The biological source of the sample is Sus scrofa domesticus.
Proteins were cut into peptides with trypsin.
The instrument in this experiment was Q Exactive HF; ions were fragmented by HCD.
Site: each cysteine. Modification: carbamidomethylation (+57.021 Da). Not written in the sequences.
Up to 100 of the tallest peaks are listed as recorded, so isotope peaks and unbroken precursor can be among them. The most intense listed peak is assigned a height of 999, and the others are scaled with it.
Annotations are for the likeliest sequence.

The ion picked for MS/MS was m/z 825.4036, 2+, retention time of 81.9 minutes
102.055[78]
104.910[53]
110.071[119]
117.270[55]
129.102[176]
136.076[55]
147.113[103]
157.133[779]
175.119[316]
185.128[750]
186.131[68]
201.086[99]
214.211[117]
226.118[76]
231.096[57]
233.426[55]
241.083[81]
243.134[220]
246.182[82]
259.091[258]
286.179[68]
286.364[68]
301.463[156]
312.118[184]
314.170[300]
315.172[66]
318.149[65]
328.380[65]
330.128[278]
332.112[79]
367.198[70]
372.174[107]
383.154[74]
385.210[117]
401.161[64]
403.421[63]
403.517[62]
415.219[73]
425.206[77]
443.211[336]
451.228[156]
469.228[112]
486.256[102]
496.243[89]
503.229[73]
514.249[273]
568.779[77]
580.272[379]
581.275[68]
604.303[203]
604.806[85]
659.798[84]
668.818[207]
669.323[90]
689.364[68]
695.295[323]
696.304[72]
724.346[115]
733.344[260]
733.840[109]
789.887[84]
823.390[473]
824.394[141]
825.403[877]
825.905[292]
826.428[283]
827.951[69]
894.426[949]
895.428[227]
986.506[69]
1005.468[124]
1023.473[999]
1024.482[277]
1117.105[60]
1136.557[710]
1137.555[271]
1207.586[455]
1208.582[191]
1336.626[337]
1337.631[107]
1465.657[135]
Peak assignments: 175.119 -> y1, 451.228 -> y3, 580.272 -> y4, 695.295 -> y5, 823.390 -> y6, 894.426 -> y7, 1023.473 -> y8, 1136.557 -> y9, 568.779 -> y9^2+, 1207.586 -> y10, 604.303 -> y10^2+, 1336.626 -> y11, 668.818 -> y11^2+, 1465.657 -> y12, 733.344 -> y12^2+, 789.887 -> y13^2+, 185.128 -> b2, 314.170 -> b3, 443.211 -> b4, 514.249 -> b5, 1005.468 -> y8-18, 503.229 -> y8-18^2+, 724.346 -> y12-18^2+, 425.206 -> b4-18, 496.243 -> b5-18, 157.133 -> a2, 286.179 -> a3, 415.219 -> a4, 486.256 -> a5, 825.403 -> prec^2+, 201.086 -> internal EA, 231.096 -> internal EE-28, 241.083 -> internal EE-18, 243.134 -> internal LE, 259.091 -> internal EE, 312.118 -> internal EEA-18, 330.128 -> internal EEA, 372.174 -> internal LEE, 385.210 -> internal ALEA, 102.055 -> Imm-E, 186.131 -> b2 M+1, 315.172 -> b3 M+1, 581.275 -> y4 M+1, 604.806 -> y10^2+ M+1, 669.323 -> y11^2+ M+1, 696.304 -> y5 M+1, 733.840 -> y12^2+ M+1, 824.394 -> y6 M+1, 825.905 -> prec^2+ M+1, 895.428 -> y7 M+1, 1024.482 -> y8 M+1, 1137.555 -> y9 M+1, 1208.582 -> y10 M+1, 1337.631 -> y11 M+1
Call: ALEEALEAKDEFER
Confidence in the match: almost certain
Monoisotopic mass: 1648.7944 Da; Mass error: -1.1 ppm; Intensity explained: 85%; Bond coverage: 12 of 13; Precursor neutral mass: 1648.793 Da